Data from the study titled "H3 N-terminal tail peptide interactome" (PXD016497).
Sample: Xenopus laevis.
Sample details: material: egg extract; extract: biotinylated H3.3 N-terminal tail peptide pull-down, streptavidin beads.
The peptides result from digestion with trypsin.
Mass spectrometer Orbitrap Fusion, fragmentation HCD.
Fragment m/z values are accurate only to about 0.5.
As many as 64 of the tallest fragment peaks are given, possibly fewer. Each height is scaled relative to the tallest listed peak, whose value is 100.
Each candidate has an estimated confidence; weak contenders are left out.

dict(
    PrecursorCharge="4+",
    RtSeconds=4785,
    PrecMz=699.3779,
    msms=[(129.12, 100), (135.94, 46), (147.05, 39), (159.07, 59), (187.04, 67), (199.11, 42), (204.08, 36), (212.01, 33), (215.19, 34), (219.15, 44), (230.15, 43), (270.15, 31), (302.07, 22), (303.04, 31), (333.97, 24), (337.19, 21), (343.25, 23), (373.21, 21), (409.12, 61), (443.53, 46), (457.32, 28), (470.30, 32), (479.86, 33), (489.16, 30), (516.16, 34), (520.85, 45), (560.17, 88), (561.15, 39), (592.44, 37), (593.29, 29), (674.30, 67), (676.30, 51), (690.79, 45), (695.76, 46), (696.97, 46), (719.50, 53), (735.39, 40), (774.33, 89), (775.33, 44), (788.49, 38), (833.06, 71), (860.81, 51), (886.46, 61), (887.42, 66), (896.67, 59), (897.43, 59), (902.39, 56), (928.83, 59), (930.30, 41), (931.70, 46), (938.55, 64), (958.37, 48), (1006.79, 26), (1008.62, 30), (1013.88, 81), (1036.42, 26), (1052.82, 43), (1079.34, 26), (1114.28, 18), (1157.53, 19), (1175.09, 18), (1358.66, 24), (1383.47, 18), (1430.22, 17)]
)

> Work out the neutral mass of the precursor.
Multiplying (m/z − 1.00728) by 4 gives a neutral mass of 2793.482 Da.

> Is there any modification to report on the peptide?
The answer is no.

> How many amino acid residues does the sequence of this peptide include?
It contains 27 residues.

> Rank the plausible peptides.
- AAEHPPALVILSHTPEGATQTIAWVGK (confidence 99%)

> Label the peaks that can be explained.
129.12 = y1-H2O | 147.05 = y1 | 159.07 = imm. W | 204.08 = y2 | 302.07 = b6++ | 303.04 = y3 | 337.19 = y6++ | 409.12 = b4 | 489.16 = y4 | 560.17 = y5 | 561.15 = y5 isotope | 674.30 = b7 | 719.50 = b14++ | 774.33 = y7 | 775.33 = y7 isotope | 860.81 = b17++ | 886.46 = b9 | 896.67 = b18++ | 902.39 = y8

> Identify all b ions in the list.
b4, b6, b7, b9, b14, b17 and b18.